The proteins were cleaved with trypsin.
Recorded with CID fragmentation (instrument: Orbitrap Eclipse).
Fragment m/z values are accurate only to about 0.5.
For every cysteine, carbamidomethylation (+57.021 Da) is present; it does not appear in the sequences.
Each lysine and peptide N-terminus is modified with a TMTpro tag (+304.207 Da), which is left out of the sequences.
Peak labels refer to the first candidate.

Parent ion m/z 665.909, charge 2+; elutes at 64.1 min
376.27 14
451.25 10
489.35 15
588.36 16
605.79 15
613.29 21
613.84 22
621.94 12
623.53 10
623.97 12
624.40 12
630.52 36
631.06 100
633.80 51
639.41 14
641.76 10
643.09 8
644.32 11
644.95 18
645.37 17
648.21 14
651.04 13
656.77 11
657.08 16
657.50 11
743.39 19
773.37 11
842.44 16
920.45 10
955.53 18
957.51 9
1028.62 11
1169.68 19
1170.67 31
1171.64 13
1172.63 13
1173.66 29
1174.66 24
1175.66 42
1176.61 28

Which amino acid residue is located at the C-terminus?
Arginine [R].

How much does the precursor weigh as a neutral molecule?
The neutral mass is 1329.803 Da, from (m/z − 1.00728) × 2.

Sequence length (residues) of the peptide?
The peptide is 10 residues long.

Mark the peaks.
743.39	y7
842.44	y8
955.53	y9
376.27	b1
489.35	b2
588.36	b3
645.37	b4
773.37	b5
957.51	b7
1028.62	b8
657.08	prec-H2O(2+)

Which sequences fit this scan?
ALVGQLAAQR
Estimated confidence: confident

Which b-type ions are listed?
b1, b2, b3, b4, b5, b7 and b8.

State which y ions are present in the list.
y7, y8 and y9.

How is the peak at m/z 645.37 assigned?
You are looking at b4 at m/z 645.37, which corresponds to the first 4 residues (ALVG), charge 1+.